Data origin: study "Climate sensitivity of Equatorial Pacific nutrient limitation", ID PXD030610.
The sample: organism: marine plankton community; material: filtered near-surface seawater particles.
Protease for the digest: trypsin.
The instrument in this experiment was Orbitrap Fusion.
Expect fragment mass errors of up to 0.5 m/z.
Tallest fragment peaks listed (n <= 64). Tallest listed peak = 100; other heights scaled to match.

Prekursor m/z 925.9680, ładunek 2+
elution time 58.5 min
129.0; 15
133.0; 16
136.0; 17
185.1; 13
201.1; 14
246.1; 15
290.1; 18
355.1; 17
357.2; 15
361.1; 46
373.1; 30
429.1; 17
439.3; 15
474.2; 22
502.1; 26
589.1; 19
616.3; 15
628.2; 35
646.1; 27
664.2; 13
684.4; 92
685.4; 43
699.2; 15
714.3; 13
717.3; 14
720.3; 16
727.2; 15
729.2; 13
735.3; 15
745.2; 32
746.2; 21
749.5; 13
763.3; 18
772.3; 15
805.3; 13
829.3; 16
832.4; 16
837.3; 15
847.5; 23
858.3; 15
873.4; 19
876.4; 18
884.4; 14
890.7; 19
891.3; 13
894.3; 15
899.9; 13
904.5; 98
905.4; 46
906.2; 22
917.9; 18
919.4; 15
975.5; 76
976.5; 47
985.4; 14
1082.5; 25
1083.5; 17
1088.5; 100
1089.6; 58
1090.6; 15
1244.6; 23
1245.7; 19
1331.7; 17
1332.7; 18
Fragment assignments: y2 +VK = 246.1; y3 +D = 361.1; y4 +I = 474.2; y6 +PL = 684.4; y7 +Y = 847.5; y8 +G = 904.5; y9 +A = 975.5; y10 +L = 1088.5; y12 +GV = 1244.6; y13 +S = 1331.7; b6 = 664.2; b7 +V = 763.3; b8 +L = 876.4; y1-H2O = 129.0; b3-H2O = 373.1; b4-H2O = 502.1; b5-H2O = 589.1; b6-H2O = 646.1; b7-H2O = 745.2; b8-H2O = 858.3; a7 = 735.3; imm(Y) = 136.0; y6 13C = 685.4; y8 13C = 905.4; y9 13C = 976.5; y10 13C = 1089.6; y12 13C = 1245.7
Proposed peptide: ETC(+57.02)ESGVLAGYPLIDVK - 0.70; alternatively ETC(+57.02)ESGVIAGYPLIDVK - 0.25
These differ only by I and L, which have the same mass.